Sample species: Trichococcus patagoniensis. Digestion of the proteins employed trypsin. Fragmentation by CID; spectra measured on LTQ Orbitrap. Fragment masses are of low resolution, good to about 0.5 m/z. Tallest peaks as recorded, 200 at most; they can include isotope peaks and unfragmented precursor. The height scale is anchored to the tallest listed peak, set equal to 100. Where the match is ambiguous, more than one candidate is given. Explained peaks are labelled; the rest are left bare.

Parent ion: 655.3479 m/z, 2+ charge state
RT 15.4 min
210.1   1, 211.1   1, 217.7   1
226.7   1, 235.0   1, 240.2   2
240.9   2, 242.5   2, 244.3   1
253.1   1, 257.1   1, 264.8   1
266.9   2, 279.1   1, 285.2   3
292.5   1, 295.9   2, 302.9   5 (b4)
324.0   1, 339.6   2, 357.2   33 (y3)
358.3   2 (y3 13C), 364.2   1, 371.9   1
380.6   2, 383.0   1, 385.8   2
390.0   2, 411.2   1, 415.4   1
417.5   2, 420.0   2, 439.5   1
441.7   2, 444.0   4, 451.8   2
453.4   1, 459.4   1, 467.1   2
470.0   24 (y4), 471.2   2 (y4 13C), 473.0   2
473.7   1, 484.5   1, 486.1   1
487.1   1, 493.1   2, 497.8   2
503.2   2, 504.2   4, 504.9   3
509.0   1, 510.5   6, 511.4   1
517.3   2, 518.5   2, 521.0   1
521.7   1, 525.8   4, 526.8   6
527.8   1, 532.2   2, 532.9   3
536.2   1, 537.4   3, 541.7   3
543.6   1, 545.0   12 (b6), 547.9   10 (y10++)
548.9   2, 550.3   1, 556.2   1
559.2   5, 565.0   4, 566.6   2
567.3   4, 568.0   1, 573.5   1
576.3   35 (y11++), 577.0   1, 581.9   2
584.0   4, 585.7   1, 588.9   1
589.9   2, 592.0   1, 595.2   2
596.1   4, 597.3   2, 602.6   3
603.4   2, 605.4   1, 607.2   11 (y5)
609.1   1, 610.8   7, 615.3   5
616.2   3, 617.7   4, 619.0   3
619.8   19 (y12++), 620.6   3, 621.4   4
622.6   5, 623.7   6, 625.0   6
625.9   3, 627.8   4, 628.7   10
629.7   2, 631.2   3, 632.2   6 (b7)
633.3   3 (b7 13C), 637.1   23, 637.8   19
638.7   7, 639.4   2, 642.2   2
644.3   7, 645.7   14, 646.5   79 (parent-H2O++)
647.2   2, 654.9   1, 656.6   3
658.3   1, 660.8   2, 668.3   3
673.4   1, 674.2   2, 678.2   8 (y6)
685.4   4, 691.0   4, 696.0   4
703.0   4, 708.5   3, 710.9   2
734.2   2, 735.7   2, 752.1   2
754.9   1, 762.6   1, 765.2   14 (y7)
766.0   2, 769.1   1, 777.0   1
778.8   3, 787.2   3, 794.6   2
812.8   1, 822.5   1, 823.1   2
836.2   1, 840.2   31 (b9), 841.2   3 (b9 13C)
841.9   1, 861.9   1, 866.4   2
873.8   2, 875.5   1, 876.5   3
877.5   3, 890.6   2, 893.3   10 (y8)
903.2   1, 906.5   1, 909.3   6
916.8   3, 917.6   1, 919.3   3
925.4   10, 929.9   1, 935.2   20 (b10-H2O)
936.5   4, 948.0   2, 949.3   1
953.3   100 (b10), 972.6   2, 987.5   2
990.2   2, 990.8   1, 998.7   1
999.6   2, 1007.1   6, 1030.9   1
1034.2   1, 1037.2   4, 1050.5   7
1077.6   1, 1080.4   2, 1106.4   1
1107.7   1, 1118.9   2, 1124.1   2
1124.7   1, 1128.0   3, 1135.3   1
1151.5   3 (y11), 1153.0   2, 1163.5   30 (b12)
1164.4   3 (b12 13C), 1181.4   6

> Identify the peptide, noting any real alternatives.
ASGSNQSAHLPLK
P(correct): 0.99
Alternative assignments: nothing close

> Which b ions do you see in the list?
b4, b6, b7, b9, b10 and b12.